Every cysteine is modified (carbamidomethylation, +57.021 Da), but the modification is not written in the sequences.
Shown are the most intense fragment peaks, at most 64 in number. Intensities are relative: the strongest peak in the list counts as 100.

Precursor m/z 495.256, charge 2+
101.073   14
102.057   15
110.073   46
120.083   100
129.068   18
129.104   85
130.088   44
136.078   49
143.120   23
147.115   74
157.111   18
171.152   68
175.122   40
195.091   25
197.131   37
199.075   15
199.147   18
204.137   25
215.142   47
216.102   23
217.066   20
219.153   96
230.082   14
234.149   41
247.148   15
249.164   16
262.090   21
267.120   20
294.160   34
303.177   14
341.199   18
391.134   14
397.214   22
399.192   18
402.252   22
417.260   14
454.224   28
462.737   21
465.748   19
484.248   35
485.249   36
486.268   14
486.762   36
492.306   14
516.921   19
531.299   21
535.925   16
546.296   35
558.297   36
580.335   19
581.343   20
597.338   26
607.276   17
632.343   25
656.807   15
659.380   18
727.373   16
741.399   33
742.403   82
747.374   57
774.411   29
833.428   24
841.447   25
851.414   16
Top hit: TNDIENVGK 0.90
Formula: C40H68N12O17
Calculated mass: 988.4825 Da
Matched intensity: 19%
Backbone bonds with an ion: 5 of 8
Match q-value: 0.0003
Stretches of unproven order: T1-N2, E5-V7
Peak assignments:
  102.057 Imm-E
  129.104 y1-H2O
  130.088 y1-NH3
  147.115 y1
  199.075 b2-NH3
  204.137 y2
  216.102 b2
  546.296 y5
  659.380 y6
  774.411 y7

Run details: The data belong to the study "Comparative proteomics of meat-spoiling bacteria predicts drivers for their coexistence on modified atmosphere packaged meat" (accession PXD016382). Sample conditions: material: bacterial cells; medium: meat simulation medium; time: exponential growth phase. Peptides were generated by digestion with trypsin. Which instrument and fragmentation? Q Exactive HF-X and HCD.